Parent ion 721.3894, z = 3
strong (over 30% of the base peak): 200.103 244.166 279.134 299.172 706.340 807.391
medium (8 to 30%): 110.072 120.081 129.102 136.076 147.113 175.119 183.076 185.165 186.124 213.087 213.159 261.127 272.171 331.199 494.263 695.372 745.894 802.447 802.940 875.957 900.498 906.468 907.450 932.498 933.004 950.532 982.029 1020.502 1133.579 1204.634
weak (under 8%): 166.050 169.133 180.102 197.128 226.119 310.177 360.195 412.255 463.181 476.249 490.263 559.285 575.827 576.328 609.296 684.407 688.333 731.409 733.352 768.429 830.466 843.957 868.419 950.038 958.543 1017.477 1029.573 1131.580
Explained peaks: y1 +K = 147.113, y2 +P = 244.166, y3 +S = 331.199, y4 +Y = 494.263, y5 +D = 609.296, y6 +P = 706.340, y7 +T = 807.391, y8 +V = 906.468, y9 +N = 1020.502, y10 +L = 1133.579, y11 +A = 1204.634, y13++ +GK = 695.372, y14++ +T = 745.894, y15++ +L = 802.447, y16++ +M[+15.9949] = 875.957, y17++ +L = 932.498, y18++ +V = 982.029, b2 +AQ = 200.103, b3 +V = 299.172, b4 +L = 412.255, b5 +M[+15.9949] = 559.285, b9 = 958.543, b10 +A = 1029.573, y1-H2O = 129.102, y4-H2O = 476.249, y6-H2O = 688.333, y16-CH4SO++ = 843.957, y17-CH4SO++ = 900.498, y18-CH4SO++ = 950.038, b2-NH3 = 183.076, b15-H2O++ = 768.429, int VL-CO = 185.165, int GK = 186.124, int PD = 213.087, int VL = 213.159, int LM[+15.9949] = 261.127, int VLM[+15.9949] = 360.195, int PDYS = 463.181, imm(Y) = 136.076, y17++ iso1 = 933.004, y18-CH4SO++ iso1 = 950.532
Leading candidate: AQVLM[+15.9949]LTGKALNVTPDYSPK, almost certain
Modified residues: oxidation on M5 | Calculated mass: 2161.1453 Da | Error: +0.5 ppm | Intensity explained: 76% | Protein: Tetratricopeptide repeat protein 5 (TTC5, Q8N0Z6) | Precursor neutral mass: 2161.146 Da | Residues the ladder does not order: A1-Q2, G8-K9

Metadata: The sample under study is from Homo sapiens. The protease used was trypsin. Fragmentation by HCD.